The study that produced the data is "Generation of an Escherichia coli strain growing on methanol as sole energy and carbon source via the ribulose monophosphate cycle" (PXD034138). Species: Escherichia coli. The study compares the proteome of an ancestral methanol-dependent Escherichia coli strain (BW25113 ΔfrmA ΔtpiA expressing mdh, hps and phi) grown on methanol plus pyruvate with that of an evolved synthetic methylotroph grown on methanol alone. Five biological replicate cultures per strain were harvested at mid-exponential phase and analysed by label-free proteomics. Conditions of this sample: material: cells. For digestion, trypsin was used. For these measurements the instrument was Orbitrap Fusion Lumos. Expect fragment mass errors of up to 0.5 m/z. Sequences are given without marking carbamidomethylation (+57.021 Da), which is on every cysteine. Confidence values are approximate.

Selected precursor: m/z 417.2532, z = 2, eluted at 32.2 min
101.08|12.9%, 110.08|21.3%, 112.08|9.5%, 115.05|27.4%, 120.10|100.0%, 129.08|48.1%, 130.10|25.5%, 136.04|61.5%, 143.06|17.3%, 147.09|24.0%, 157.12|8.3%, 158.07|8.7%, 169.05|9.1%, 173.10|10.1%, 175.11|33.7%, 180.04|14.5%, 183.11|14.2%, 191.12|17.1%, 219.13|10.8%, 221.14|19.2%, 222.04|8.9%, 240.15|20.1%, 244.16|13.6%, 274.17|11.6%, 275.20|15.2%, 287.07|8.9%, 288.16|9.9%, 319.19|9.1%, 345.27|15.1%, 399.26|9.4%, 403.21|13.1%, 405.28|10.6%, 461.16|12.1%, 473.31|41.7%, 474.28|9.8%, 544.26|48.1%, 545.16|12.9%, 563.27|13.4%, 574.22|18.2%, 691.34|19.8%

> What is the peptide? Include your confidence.
AAFAGLRK
Confidence: 0.99
Not ruled out: -

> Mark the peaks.
115.05: a2 | 120.10: immonium F | 129.08: y1-H2O | 143.06: b2 | 147.09: y1 | 399.26: y3-NH3 | 473.31: y4 | 474.28: y4 13C | 544.26: y5 | 545.16: y5 13C | 691.34: y6

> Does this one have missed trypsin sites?
n = 1; after R7.